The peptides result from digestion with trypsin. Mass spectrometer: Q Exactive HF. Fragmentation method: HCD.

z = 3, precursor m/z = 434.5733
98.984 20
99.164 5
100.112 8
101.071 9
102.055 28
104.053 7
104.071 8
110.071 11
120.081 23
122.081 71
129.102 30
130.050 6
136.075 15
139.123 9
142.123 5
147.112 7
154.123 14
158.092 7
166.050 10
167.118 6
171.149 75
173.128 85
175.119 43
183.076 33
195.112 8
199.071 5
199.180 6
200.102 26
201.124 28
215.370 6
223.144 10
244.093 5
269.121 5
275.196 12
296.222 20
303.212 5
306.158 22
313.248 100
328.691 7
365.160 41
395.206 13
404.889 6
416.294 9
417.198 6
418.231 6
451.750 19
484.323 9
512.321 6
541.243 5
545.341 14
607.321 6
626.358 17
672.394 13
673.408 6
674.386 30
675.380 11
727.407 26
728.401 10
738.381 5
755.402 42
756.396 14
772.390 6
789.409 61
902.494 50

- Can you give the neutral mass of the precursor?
  Applying (m/z − 1.00728) × 3 yields 1300.698 Da.

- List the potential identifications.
  AQSIIDEELKR [very high, 99%]

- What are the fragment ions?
  y1+ at 175.12, y2+ at 303.21, y3+ at 416.29, y4+ at 545.34, y5+ at 674.39, y6+ at 789.41, y6++ at 395.21, y7+ at 902.49, y7++ at 451.75, b2+ at 200.10, y1-NH3+ at 158.09, y5-H2O++ at 328.69, y6-NH3+ at 772.39, y10-NH3++ at 607.32, b2-NH3+ at 183.08, b3-H2O+ at 269.12, imm(Q) at 101.07, imm(E) at 102.06

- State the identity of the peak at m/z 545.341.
  m/z 545.341, ion y4+, the last 4 residues (ELKR), charge 1+.